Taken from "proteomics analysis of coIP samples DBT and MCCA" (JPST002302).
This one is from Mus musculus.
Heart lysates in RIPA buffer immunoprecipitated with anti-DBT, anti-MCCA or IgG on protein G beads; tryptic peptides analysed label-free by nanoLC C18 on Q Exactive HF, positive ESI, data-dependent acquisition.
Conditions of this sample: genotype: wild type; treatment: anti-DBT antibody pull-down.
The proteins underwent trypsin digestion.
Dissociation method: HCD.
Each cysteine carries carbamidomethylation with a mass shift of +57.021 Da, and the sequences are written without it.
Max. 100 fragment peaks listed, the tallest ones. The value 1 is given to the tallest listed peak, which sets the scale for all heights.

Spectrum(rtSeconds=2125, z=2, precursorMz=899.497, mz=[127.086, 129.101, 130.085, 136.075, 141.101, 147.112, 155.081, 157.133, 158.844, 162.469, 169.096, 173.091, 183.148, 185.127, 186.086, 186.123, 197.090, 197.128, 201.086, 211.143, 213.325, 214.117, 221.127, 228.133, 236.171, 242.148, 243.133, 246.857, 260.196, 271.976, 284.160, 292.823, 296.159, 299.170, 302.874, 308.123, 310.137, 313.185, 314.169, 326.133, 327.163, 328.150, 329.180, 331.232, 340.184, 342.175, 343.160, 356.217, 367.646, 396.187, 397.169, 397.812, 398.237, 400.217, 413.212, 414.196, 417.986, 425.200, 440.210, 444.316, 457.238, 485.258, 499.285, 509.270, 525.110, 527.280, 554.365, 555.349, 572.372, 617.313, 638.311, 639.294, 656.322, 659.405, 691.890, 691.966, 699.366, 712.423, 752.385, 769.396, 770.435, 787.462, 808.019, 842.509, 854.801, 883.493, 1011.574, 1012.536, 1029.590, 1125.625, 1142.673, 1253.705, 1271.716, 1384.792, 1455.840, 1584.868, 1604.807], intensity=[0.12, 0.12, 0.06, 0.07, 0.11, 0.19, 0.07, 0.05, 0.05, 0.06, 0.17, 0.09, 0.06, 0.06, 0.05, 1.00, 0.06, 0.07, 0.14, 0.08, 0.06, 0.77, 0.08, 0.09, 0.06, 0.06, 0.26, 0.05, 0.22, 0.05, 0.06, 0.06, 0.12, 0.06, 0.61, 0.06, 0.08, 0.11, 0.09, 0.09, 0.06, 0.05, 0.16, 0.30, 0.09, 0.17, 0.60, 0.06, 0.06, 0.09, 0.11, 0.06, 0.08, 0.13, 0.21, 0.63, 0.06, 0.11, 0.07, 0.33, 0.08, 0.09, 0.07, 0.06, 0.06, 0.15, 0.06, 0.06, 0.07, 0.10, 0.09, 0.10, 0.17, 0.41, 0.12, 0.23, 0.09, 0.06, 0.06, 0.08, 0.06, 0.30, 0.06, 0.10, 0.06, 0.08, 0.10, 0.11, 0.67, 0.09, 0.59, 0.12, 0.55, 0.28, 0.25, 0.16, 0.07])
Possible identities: {"NVQ[Deamidated]ALEIELQSQLALK": "99%"}
Modifications: deamidation on Q3; Intensity explained: 68%; Cleavages seen: 13 of 15; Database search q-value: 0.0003; Protein: Keratin, type I cytoskeletal 10 (KRT10, P13645); Residues: 371-386; Measured neutral mass: 1796.979 Da; Stretches of unproven order: N1-V2, E8-L9
Explained peaks: 147.112 -> y(1) +K | 260.196 -> y(2) +L | 331.232 -> y(3) +A | 444.316 -> y(4) +L | 572.372 -> y(5) +Q | 659.405 -> y(6) +S | 787.462 -> y(7) +Q | 1029.590 -> y(9) +EL | 1142.673 -> y(10) +I | 1271.716 -> y(11) +E | 1384.792 -> y(12) +L | 1455.840 -> y(13) +A | 1584.868 -> y(14) +Q[Deamidated] | 214.117 -> b(2) +NV | 343.160 -> b(3) +Q[Deamidated] | 414.196 -> b(4) +A | 527.280 -> b(5) +L | 656.322 -> b(6) +E | 129.101 -> y(1)-H2O | 130.085 -> y(1)-NH3 | 555.349 -> y(5)-NH3 | 770.435 -> y(7)-NH3 | 1011.574 -> y(9)-H2O | 1253.705 -> y(11)-H2O | 197.090 -> b(2)-NH3 | 326.133 -> b(3)-NH3 | 396.187 -> b(4)-H2O | 397.169 -> b(4)-NH3 | 509.270 -> b(5)-H2O | 638.311 -> b(6)-H2O | 639.294 -> b(6)-NH3 | 752.385 -> b(7)-NH3 | 186.123 -> a(2) | 499.285 -> a(5) | 157.133 -> internal-AL-CO | 173.091 -> internal-Q[Deamidated]A-CO | 185.127 -> internal-AL | 201.086 -> internal-Q[Deamidated]A | 242.148 -> internal-LQ | 243.133 -> internal-LE | 313.185 -> internal-QLA | 314.169 -> internal-Q[Deamidated]AL | 329.180 -> internal-LQS | 356.217 -> internal-LEI | 400.217 -> internal-SQLA | 457.238 -> internal-LQSQ | 485.258 -> internal-LEIE